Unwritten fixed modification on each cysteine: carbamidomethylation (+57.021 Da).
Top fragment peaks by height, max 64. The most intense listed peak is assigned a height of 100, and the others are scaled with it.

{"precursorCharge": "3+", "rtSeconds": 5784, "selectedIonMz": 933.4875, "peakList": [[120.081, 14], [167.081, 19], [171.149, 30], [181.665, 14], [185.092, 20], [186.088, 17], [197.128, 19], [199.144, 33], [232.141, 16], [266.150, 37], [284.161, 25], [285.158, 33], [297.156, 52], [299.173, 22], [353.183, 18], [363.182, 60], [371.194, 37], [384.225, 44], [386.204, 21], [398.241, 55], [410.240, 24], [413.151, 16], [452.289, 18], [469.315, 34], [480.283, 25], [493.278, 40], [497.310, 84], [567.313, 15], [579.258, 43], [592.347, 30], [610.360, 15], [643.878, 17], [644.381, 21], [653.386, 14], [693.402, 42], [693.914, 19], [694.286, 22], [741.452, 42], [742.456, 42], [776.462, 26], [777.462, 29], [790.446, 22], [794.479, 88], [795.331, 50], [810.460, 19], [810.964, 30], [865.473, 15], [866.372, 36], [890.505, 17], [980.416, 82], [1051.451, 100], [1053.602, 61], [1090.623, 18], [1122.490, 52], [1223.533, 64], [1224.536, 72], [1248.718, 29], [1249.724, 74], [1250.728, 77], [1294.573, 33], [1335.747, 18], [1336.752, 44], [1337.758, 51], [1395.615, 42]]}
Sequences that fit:
1. VVGQLPTVPAQLTVTATAANATDTDMGR	99%
Modified residues: none; Share of listed intensity explained: 57%; Bond coverage: 17 of 27; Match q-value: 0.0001; Order not shown by the fragments: G3-Q4, P6-V8, P9-Q11, L12-V14, T24-D25, G27-R28
Peaks accounted for: 232.141 -> y2; 363.182 -> y3; 579.258 -> y5; 694.286 -> y6; 795.331 -> y7; 866.372 -> y8; 980.416 -> y9; 1051.451 -> y10; 1122.490 -> y11; 1223.533 -> y12; 1294.573 -> y13; 1395.615 -> y14; 199.144 -> b2; 384.225 -> b4; 497.310 -> b5; 794.479 -> b8; 1090.623 -> b11; 480.283 -> b5-NH3; 776.462 -> b8-H2O; 777.462 -> b8-NH3; 171.149 -> a2; 469.315 -> a5; 186.088 -> int(GQ); 197.128 -> int(VP); 285.158 -> int(VGQ); 297.156 -> int(PAQ); 299.173 -> int(GQL); 398.241 -> int(VGQL); 410.240 -> int(PAQL); 610.360 -> int(PAQLTV); 1224.536 -> y12 iso1

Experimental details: The sample originates from Mycobacterium tuberculosis H37Rv. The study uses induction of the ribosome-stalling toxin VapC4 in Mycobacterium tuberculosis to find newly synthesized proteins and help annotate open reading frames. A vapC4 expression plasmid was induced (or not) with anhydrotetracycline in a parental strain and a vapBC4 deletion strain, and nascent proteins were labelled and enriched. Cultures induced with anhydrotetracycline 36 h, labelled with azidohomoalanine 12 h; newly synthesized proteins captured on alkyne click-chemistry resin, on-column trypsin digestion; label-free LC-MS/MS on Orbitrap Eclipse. For digestion, trypsin was used. MS used: Orbitrap Eclipse.